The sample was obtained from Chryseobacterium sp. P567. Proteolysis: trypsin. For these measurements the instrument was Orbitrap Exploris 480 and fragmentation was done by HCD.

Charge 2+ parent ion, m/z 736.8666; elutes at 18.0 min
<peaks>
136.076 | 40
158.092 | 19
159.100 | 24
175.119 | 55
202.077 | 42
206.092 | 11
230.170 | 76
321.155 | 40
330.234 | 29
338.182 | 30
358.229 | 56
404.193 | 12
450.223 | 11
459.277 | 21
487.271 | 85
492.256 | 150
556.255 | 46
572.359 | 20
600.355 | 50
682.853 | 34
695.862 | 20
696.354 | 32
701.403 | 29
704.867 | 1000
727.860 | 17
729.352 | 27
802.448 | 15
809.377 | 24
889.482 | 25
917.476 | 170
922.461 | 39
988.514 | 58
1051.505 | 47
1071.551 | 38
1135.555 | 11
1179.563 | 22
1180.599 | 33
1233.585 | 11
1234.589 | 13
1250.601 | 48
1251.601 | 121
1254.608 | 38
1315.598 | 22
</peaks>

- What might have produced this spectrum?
  [TMT6plex]-QEITTDAM[Oxidation]YR (confidence 99%)

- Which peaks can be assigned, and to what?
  {"136.076": "immonium Y", "158.092": "y1-NH3", "175.119": "y1", "230.170": "cleaved tag", "321.155": "y2-NH3", "330.234": "a1", "338.182": "y2", "358.229": "b1", "459.277": "a2", "487.271": "b2", "492.256": "y4-CH4SO", "556.255": "y4", "572.359": "a3", "600.355": "b3", "701.403": "b4", "704.867": "prec-CH4SO²⁺", "727.860": "prec-H2O²⁺", "802.448": "b5", "809.377": "y7-CH4SO", "889.482": "a6", "917.476": "b6", "922.461": "y8-CH4SO", "988.514": "b7", "1051.505": "y9-CH4SO", "1071.551": "b8-CH4SO", "1135.555": "b8"}

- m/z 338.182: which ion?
  The ion observed at m/z 338.182 is y2. It represents the last 2 residues (YR), charge 1+.

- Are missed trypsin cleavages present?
  There are none.

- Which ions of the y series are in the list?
  y1, y2 and y4.

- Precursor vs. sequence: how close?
  The theoretical m/z is 736.8663, which gives an error of +0.4 ppm.